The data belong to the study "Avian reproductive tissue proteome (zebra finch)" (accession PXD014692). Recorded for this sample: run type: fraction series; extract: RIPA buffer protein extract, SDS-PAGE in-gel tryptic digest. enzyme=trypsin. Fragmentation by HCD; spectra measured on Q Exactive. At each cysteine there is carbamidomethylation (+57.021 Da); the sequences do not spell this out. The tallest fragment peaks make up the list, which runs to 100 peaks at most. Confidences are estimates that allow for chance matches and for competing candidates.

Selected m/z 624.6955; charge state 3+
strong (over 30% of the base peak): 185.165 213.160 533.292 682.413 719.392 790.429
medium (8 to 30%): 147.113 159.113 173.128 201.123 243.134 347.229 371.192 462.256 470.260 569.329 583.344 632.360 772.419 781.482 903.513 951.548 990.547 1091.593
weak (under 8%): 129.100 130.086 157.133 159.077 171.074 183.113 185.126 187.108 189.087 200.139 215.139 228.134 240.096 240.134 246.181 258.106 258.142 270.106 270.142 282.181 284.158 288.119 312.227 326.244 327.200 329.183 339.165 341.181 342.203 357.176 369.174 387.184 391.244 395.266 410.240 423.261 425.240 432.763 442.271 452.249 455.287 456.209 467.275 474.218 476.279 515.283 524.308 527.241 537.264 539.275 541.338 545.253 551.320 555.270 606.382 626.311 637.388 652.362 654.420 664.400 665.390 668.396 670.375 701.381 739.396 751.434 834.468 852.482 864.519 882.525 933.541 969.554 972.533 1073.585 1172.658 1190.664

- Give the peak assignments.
  y1 +K at 147.113, y2 +V at 246.181, y3 +T at 347.229, y4 +D at 462.256, y5 +A at 533.292, y6 +V at 632.360, y7 +S at 719.392, y8 +A at 790.429, y9 +I at 903.513, y10 +S at 990.547, y11 +T at 1091.593, y12 +V at 1190.664, b2 +LV at 213.160, b3 +L at 326.244, b4 +E at 455.287, b5 +Q at 583.344, b6 +V at 682.413, b7 +V at 781.482, b8 +T at 882.525, b9 +S at 969.554, y1-18 at 129.100, y1-17 at 130.086, y5-18 at 515.283, y5-18^2 at 258.142, y7-18 at 701.381, y8-18 at 772.419, y10-18 at 972.533, y11-18 at 1073.585, y12-18 at 1172.658, b6-18 at 664.400, b6-17 at 665.390, b8-18 at 864.519, b9-18 at 951.548, a2 at 185.165, a6 at 654.420, internal AS at 159.077, internal SV-28 at 159.113, internal VT-28 at 173.128, internal VT-18 at 183.113, internal SV at 187.108, internal TS at 189.087, internal QV-28 at 200.139, internal VT at 201.123, internal LE-28 at 215.139, internal QV at 228.134, internal EQ-18 at 240.096, internal LE at 243.134, internal EQ at 258.106, internal ADT-18 at 270.106, internal ADT at 288.119, internal QVV at 327.200, internal ASVA at 329.183, internal EQV-18 at 339.165, internal VLE at 342.203, internal EQV at 357.176, internal LEQ at 371.192, internal VADT at 387.184, internal VLEQ at 470.260

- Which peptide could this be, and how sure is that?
  LVLEQVVTSIASVADTVK, 99%

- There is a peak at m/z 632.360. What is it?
  At m/z 632.360 the ion is y6, which denotes the last 6 residues (VADTVK), charge 1+.

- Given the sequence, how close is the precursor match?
  By calculation the m/z is 624.6945, which means an error of +1.7 ppm.

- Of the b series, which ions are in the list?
  b2, b3, b4, b5, b6, b7, b8 and b9.

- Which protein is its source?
  Importin-5 (IPO5, A0A674GMR7), residues 505 to 522.